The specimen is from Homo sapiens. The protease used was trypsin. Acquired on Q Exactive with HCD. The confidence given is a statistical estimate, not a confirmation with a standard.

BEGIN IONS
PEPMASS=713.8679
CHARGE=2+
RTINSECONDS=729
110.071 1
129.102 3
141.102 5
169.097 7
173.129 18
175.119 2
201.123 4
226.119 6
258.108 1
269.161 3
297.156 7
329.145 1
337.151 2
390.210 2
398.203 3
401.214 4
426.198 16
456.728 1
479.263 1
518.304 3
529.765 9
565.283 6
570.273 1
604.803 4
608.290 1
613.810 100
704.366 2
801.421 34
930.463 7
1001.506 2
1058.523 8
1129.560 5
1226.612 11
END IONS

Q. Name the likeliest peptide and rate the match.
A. SIPAGAEPGEKGSAR - 99%

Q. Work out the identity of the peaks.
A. int. PA-CO = 141.102; int. PA = 169.097; a2 = 173.129; y1 = 175.119; b2 = 201.123; int. PAG = 226.119; int. GAE = 258.108; int. PAGA = 297.156; int. AGAE = 329.145; y4 = 390.210; y8 2+ = 401.214; int. PAGAE = 426.198; y9-H2O 2+ = 456.728; b6-H2O = 479.263; y5 = 518.304; y11 2+ = 529.765; y12 2+ = 565.283; y13-H2O 2+ = 604.803; y13 2+ = 613.810; y7 = 704.366; y8 = 801.421; y9 = 930.463; y10 = 1001.506; y11 = 1058.523; y12 = 1129.560; y13 = 1226.612

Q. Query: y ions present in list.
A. y1, y4, y5, y7, y8, y9, y10, y11, y12 and y13.

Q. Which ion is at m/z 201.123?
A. m/z 201.123 is due to b2, that is, the first 2 residues (SI), charge 1+.

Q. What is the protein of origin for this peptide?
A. Jupiter microtubule associated homolog 2 (JPT2, Q9H910), residues 132 to 146.